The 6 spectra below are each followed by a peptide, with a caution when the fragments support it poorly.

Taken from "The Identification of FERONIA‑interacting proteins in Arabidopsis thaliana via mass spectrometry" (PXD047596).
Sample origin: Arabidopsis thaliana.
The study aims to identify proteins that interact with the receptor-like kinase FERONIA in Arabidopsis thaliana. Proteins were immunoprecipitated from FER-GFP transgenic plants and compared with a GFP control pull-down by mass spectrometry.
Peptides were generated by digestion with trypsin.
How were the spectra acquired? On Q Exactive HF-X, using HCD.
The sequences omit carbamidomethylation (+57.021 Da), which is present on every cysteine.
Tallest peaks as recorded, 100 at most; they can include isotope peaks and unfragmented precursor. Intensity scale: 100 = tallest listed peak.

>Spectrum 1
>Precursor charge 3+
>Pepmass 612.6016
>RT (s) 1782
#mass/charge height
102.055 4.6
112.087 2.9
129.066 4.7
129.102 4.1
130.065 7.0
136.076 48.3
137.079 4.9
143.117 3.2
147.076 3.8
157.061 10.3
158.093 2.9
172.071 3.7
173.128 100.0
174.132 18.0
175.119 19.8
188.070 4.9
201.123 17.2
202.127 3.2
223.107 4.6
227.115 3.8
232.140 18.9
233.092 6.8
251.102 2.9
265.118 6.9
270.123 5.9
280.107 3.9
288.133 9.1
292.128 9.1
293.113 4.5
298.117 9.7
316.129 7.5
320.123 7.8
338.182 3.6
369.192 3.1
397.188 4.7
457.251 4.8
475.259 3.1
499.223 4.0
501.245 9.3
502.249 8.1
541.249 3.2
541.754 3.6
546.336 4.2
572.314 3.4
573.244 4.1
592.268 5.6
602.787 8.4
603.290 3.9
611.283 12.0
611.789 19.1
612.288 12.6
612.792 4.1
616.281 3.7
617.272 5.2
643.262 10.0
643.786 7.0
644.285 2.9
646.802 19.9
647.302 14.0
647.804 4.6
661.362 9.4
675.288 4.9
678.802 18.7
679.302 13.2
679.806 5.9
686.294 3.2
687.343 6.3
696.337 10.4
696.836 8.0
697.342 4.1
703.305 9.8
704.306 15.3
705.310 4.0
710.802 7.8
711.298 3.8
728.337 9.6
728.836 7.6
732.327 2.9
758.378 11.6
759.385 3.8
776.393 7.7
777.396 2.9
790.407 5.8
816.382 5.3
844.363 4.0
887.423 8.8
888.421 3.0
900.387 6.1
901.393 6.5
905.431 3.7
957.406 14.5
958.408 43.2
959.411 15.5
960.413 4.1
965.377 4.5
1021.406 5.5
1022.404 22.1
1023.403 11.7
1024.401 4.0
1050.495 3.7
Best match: no confident match
Measured neutral mass: 1834.783 Da

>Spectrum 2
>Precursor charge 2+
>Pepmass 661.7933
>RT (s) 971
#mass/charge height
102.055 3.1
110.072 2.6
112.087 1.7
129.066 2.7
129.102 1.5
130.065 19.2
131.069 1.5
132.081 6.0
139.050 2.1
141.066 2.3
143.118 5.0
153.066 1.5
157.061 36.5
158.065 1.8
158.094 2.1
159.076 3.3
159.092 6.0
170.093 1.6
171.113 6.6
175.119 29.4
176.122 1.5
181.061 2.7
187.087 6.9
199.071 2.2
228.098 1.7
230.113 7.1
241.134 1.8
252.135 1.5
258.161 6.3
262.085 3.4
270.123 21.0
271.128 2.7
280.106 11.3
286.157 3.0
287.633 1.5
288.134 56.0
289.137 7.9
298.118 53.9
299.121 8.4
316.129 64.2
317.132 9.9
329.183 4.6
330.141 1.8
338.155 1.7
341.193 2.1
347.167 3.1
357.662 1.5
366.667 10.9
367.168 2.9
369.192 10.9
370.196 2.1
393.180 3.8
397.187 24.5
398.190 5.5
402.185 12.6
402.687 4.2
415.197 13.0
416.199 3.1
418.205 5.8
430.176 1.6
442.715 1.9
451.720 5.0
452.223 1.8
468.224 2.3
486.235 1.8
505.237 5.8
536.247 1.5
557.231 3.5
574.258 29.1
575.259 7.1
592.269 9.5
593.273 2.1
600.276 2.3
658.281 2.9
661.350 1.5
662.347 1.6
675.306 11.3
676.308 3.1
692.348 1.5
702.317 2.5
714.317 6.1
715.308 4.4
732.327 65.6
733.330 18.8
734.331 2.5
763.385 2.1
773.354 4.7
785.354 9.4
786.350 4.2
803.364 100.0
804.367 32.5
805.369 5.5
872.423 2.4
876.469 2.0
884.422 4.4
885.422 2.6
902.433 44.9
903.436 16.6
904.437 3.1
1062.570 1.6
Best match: unidentified
Measured neutral mass: 1321.572 Da

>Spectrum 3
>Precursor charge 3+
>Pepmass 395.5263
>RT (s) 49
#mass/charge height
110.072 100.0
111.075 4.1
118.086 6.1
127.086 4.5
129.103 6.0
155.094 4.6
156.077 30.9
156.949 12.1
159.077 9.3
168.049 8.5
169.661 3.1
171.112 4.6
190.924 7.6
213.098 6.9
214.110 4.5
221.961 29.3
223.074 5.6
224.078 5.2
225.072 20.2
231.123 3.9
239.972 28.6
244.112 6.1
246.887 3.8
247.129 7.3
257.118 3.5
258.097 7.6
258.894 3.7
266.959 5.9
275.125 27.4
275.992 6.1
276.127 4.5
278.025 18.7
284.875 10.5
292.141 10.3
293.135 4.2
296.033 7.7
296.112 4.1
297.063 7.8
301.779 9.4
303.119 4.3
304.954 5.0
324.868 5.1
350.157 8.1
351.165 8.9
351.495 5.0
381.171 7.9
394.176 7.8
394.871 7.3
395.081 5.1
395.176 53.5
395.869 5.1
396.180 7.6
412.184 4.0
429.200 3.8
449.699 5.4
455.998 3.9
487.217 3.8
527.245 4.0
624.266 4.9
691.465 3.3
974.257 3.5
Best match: not identified
Measured neutral mass: 1183.557 Da

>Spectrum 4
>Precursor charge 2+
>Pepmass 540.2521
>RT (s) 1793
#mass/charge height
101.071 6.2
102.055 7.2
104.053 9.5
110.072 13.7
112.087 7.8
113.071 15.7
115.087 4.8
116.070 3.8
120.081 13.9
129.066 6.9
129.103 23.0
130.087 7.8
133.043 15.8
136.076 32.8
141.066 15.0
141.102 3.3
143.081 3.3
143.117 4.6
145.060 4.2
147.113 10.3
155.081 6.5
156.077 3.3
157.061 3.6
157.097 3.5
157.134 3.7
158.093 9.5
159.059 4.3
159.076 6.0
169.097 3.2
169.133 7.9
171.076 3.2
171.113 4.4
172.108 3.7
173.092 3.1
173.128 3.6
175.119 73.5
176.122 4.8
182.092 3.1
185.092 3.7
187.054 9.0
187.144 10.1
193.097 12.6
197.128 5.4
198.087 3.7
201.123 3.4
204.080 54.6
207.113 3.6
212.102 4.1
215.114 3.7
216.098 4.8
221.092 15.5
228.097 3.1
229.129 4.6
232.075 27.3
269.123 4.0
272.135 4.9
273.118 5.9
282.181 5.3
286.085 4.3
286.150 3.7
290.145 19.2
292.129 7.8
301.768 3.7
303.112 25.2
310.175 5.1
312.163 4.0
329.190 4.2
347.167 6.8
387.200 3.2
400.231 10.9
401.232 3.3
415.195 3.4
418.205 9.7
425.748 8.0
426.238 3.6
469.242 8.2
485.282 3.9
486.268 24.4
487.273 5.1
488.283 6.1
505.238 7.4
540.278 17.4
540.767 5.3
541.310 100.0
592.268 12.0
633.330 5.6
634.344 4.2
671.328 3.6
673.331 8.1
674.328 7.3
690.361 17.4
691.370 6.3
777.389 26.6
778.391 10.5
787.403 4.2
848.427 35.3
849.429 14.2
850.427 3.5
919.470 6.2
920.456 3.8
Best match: not identified
Measured neutral mass: 1078.490 Da

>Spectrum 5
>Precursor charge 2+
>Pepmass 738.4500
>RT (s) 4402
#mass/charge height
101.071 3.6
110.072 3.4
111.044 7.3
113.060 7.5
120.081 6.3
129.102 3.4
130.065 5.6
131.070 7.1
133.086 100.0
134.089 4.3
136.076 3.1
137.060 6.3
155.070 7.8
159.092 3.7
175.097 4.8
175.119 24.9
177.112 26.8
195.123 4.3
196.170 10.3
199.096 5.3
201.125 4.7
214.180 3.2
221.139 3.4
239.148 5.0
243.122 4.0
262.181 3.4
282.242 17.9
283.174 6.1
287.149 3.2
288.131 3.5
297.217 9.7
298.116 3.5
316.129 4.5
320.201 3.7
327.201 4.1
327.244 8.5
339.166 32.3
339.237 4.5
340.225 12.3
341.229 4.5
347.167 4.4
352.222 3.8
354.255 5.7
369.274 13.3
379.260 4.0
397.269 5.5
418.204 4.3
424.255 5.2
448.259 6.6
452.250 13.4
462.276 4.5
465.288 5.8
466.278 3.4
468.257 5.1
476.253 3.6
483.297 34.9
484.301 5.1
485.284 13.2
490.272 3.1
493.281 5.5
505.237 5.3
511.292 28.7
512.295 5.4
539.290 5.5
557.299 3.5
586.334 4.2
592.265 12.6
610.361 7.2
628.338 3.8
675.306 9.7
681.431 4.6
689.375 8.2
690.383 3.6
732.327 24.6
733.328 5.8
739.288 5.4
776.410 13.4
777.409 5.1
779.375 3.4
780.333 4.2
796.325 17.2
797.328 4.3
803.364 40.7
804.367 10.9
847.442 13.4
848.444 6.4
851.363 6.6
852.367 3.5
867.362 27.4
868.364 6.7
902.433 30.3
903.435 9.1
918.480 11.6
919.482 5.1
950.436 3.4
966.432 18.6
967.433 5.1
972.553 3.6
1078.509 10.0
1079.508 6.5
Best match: unidentified
Measured neutral mass: 1474.885 Da

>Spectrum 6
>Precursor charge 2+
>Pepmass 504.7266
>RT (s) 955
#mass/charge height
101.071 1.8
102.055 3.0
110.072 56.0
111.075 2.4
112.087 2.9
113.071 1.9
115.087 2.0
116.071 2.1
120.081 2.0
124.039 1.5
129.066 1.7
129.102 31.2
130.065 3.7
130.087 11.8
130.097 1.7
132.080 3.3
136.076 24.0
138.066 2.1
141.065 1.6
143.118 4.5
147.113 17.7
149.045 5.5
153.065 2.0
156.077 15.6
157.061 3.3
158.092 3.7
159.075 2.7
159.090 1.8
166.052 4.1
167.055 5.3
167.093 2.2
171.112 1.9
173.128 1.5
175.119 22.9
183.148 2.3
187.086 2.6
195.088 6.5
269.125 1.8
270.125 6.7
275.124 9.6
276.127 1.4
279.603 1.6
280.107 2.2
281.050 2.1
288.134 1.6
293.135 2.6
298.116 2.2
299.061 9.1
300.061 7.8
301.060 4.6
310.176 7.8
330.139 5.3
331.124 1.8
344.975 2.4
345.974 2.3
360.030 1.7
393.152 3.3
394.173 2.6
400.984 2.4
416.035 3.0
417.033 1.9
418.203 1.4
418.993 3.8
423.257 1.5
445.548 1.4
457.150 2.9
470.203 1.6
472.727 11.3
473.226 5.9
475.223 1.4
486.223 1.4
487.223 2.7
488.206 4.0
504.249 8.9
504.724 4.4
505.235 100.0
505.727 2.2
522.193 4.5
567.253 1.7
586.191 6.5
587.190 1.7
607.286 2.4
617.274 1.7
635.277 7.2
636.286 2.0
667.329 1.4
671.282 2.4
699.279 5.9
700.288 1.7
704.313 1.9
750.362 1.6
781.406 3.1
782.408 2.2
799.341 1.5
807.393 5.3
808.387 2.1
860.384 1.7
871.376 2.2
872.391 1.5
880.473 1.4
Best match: none found
Measured neutral mass: 1007.439 Da